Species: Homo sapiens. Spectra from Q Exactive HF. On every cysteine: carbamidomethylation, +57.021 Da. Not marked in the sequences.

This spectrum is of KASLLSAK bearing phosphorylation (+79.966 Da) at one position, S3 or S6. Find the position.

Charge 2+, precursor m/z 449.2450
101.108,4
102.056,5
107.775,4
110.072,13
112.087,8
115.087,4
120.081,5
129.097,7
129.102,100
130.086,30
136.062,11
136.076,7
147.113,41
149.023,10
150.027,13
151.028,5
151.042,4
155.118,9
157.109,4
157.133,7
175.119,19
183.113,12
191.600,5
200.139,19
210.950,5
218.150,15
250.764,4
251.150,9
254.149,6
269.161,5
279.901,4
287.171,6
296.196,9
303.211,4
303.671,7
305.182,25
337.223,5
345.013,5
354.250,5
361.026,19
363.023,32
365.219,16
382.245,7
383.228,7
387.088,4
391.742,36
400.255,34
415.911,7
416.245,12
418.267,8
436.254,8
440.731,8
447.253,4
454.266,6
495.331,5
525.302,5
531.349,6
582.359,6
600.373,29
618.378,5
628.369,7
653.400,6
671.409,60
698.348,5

The ion evidence from y3 at 305.182, y4 at 418.267 and y5 at 531.349 matches a modified S3 and not a modification on S6. S3 is the site: KAS[Phospho]LLSAK.

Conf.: 99%
Identified fragments: y1 147.113, y2 218.150, y3 305.182, y4 418.267, y5 531.349, y6 698.348, b2 200.139, y1-18 129.102, y1-17 130.086, y3-18 287.171, y6-98 600.373, y7-98 671.409, b2-17 183.113, b3-98 269.161, b4-98 382.245, b5-98 495.331, b6-98 582.359, b7-98 653.400, a1 101.108, parent-98(2+) 400.255, parent-17(2+) 440.731